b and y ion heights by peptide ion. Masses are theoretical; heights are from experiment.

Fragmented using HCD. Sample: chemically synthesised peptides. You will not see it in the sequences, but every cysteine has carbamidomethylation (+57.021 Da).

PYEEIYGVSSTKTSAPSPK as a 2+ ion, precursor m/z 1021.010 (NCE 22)
244.166	26	y2+
390.166	21	b3+
428.250	45	y4+
499.287	11	y5+
519.209	63	b4+
586.320	12	y6+
632.293	55	b5+
687.367	12	y7+
795.356	58	b6+
852.377	34	b7+
890.952	36	y17++
916.510	10	y9+
951.446	48	b8+
972.483	23	y18++
1090.574	100	y11+
1189.642	18	y12+
1246.664	88	y13+
1409.727	87	y14+
1522.811	22	y15+
1613.769	26	b15+
1797.854	10	b17+

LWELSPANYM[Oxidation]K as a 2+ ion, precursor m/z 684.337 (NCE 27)
147.113	3	y1+
294.148	5	y2+
300.171	89	b2+
370.176	4	y6++
413.692	2	y7++
429.213	58	b3+
457.212	6	y3+
542.297	10	b4+
571.254	7	y4+
627.795	8	y10++
629.329	9	b5+
642.292	3	y5+
739.344	88	y6+
826.376	77	y7+
939.460	53	y8+
1068.503	100	y9+
1254.582	4	y10+

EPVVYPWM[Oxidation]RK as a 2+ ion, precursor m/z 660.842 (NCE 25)
147.113	1	y1+
227.103	3	b2+
303.214	3	y2+
326.171	8	b3+
367.194	7	y5++
425.239	18	b4+
448.726	15	y6++
450.249	2	y3+
498.260	13	y7++
547.794	9	y8++
588.303	14	b5+
596.321	25	y9++
636.329	3	y4+
733.381	100	y5+
896.445	59	y6+
995.513	21	y7+
1094.582	9	y8+

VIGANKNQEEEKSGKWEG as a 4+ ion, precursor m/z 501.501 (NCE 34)
205.082	7	y2+
213.160	26	b2+
270.181	2	b3+
391.161	13	y3+
396.206	12	y7++
436.202	3	y11+++
460.727	9	y8++
516.914	4	y13+++
519.256	4	y4+
554.929	12	y14+++
576.278	13	y5+
578.608	8	y15+++
597.615	100	y16+++
635.310	13	y17+++
663.310	36	y6+
710.821	15	y12++
774.868	12	y13++
791.405	16	y7+
831.890	14	y14++
895.919	10	y16++
920.447	8	y8+
1049.490	8	y9+
1178.532	3	y10+

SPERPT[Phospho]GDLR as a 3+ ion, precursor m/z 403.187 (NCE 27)
175.119	10	y1+
185.092	9	b2+
235.622	4	b4++
284.148	1	b5++
288.203	100	y2+
369.663	4	y6++
447.713	7	y7++
460.251	14	y4+
470.236	6	b4+
512.235	33	y8++
560.761	32	y9++

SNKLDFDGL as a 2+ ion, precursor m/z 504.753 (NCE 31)
132.102	66	y1+
189.123	100	y2+
202.082	18	b2+
304.150	18	y3+
330.177	13	b3+
443.261	24	b4+
558.288	38	b5+
705.357	17	b6+
807.425	30	y7+
820.384	39	b7+
877.405	32	b8+

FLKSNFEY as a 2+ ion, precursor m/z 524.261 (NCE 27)
182.081	100	y1+
261.160	14	b2+
311.124	4	y2+
369.203	3	b6++
389.255	1	b3+
433.724	11	b7++
476.287	2	b4+
590.330	13	b5+
737.398	37	b6+
787.362	39	y6+
866.441	41	b7+
900.446	9	y7+

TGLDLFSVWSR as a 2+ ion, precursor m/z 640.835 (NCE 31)
159.076	21	b2+
175.119	5	y1+
262.151	10	y2+
272.160	14	b3+
387.187	47	b4+
448.230	25	y3+
500.271	12	b5+
547.299	18	y4+
634.331	74	y5+
647.340	3	b6+
781.399	100	y6+
894.483	36	y7+
1009.510	57	y8+
1122.594	6	y9+
1179.616	4	y10+

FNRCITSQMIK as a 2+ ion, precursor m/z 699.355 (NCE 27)
147.113	65	y1+
260.197	59	y2+
391.237	23	y3+
440.211	16	b7++
504.240	61	b8++
568.799	15	y9++
569.760	53	b9++
625.821	15	y10++
691.334	85	b5+
707.376	17	y6+
879.414	18	b7+
1007.473	79	b8+
1138.513	100	b9+
1251.597	65	b10+

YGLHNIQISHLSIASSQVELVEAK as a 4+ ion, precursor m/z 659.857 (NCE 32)
147.113	39	y1+
218.150	45	y2+
347.193	42	y3+
446.261	36	y4+
455.242	9	b12+++
470.256	6	b8++
471.235	18	b4+
559.345	48	y5+
582.301	24	b10++
585.278	9	b5+
604.335	6	y17+++
638.844	30	b11++
682.359	94	b12++
688.388	100	y6+
698.362	21	b6+
738.902	36	b13++
768.417	21	y21+++
774.420	79	b14++
787.456	70	y7+
817.936	27	b15++
826.421	12	b7+
849.457	6	y16++
861.452	18	b16++
915.515	12	y8+
925.481	24	b17++
939.505	15	b8+
1026.537	12	b9+

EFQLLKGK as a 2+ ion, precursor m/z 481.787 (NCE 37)
147.113	14	y1+
204.134	94	y2+
332.229	100	y3+
343.732	1	y6++
405.177	13	b3+
417.266	4	y7++
445.313	76	y4+
518.261	3	b4+
558.397	71	y5+
686.456	23	y6+
833.524	2	y7+

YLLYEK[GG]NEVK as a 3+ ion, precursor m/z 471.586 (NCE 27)
147.113	31	y1+
246.181	31	y2+
277.155	100	b2+
366.206	4	y5++
375.224	6	y3+
390.239	15	b3+
430.727	7	y6++
489.267	29	y4+
512.259	68	y7++
553.302	3	b4+
568.801	75	y8++
625.343	13	y9++
682.345	1	b5+
731.405	26	y5+
860.447	51	y6+
1023.511	33	y7+
1136.595	1	y8+